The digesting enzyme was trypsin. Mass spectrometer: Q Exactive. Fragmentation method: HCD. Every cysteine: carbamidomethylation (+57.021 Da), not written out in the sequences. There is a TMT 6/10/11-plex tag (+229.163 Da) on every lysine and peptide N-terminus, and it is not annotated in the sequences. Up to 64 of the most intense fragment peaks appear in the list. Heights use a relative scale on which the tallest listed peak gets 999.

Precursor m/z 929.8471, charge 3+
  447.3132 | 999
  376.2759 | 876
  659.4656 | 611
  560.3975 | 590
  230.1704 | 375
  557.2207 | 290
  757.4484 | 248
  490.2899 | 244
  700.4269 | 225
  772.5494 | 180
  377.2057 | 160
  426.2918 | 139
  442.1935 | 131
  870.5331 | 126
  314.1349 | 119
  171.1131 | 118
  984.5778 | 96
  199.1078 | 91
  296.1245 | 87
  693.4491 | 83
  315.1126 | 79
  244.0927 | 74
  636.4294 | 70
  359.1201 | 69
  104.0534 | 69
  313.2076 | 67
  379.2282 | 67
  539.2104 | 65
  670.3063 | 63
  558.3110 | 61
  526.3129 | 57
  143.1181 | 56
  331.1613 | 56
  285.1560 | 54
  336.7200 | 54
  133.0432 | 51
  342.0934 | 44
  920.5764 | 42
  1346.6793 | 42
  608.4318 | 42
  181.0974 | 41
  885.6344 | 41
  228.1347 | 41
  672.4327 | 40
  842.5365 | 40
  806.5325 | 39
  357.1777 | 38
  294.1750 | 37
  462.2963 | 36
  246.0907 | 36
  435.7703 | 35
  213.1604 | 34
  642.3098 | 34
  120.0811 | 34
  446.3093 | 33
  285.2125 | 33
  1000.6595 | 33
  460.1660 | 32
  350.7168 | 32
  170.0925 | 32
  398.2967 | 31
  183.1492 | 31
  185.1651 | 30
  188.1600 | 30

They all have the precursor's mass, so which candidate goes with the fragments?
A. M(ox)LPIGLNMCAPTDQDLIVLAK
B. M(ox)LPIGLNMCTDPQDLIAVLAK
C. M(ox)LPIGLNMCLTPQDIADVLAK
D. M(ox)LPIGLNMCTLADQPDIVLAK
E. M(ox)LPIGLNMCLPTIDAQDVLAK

A

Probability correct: 0.99
Peak annotations:
  447.3132 y2
  376.2759 y1
  659.4656 y4
  560.3975 y3
  230.1704 intact tag
  557.2207 internal-PTDQD
  757.4484 b5
  490.2899 b2
  700.4269 b4
  772.5494 y5
  377.2057 b1
  426.2918 b2-CH4SO
  442.1935 internal-PTDQ
  870.5331 b6
  314.1349 internal-PTD
  171.1131 internal-IG
  984.5778 b7
  199.1078 internal-PT
  296.1245 internal-PTD-H2O
  693.4491 b5-CH4SO
  244.0927 internal-DQ
  636.4294 b4-CH4SO
  359.1201 internal-DQD
  104.0534 immonium M
  670.3063 internal-PTDQDL
  143.1181 internal-IG-CO
  285.1560 internal-GLN
  133.0432 immonium C(cam)
  920.5764 b7-CH4SO
  1346.6793 b10
  181.0974 internal-PT-H2O
  885.6344 y6
  228.1347 internal-LN
  672.4327 a4
  842.5365 a6
  806.5325 b6-CH4SO
  357.1777 internal-QDL
  462.2963 a2
  246.0907 internal-NM
  213.1604 internal-IV
  1000.6595 y7
  460.1660 internal-MCAP
  185.1651 internal-IV-CO